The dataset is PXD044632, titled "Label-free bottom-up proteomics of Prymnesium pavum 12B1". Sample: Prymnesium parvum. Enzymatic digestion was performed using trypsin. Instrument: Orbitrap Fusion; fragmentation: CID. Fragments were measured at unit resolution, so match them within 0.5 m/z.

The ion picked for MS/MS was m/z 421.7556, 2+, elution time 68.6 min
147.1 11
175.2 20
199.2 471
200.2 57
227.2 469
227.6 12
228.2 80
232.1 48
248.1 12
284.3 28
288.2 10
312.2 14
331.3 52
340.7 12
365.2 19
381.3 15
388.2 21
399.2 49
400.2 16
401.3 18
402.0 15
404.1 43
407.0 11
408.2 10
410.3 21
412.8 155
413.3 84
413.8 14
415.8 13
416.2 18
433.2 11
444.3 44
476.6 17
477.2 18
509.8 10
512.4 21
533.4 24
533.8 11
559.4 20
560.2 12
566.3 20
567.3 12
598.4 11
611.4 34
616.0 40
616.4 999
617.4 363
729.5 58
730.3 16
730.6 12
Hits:
  LLGDLVGR: high
Theoretical neutral mass: 841.5022 Da
Error: -6.5 ppm
Matched intensity: 79%
Protein match: Uncharacterized protein (AB1Y20_000596, A0AB34K6A2)
Measured neutral mass: 841.497 Da
Residues the ladder does not order: G7-R8
Matched peaks: [(232.1, "y2"), (331.3, "y3"), (444.3, "y4"), (559.4, "y5"), (616.4, "y6"), (729.5, "y7"), (227.2, "b2"), (284.3, "b3"), (399.2, "b4"), (512.4, "b5"), (611.4, "b6"), (199.2, "a2"), (412.8, "p-H2O(2+)"), (400.2, "b4+i"), (617.4, "y6+i")]